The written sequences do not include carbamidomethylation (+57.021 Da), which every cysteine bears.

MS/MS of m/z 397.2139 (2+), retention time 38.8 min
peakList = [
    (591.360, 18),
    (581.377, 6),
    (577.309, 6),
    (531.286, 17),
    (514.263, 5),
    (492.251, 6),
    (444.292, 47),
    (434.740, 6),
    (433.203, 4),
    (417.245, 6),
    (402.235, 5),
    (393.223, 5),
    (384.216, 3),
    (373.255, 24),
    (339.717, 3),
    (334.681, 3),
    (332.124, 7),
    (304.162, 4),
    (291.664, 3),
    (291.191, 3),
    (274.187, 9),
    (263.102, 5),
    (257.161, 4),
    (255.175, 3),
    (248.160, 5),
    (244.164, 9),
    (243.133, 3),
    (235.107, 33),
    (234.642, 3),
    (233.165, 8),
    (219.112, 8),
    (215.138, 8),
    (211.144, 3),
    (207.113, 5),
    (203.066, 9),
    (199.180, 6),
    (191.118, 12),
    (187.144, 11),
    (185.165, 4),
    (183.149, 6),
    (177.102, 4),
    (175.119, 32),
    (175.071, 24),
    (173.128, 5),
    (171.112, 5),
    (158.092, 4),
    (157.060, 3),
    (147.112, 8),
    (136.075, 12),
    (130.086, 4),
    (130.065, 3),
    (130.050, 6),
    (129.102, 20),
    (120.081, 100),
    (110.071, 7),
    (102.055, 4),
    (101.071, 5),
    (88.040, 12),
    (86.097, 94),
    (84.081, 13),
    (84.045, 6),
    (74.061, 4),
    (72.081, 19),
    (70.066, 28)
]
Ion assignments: 175.119: y1 +R, 274.187: y2 +V, 373.255: y3 +V, 444.292: y4 +A, 591.360: y5 +F, 203.066: b2 +DS, 158.092: y1-NH3, 257.161: y2-NH3, 332.124: b3-H2O, 88.040: a1, 175.071: a2, 171.112: int AV, 191.118: int FA-CO, 207.113: int SF-CO, 219.112: int FA, 235.107: int SF, 417.245: int FAVV, 72.081: Imm-V, 120.081: Imm-F
Suggested sequence: DSFAVVR [99%]
PTMs: none
Molecular formula: C35H56N10O11
Monoisotopic mass: 792.4130 Da
Bonds covered: 5 of 6
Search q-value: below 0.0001
Order not shown by the fragments: D1-S2

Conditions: The analysed material came from Nasonia vitripennis. Digestion enzyme: trypsin. These spectra were measured on Q Exactive HF.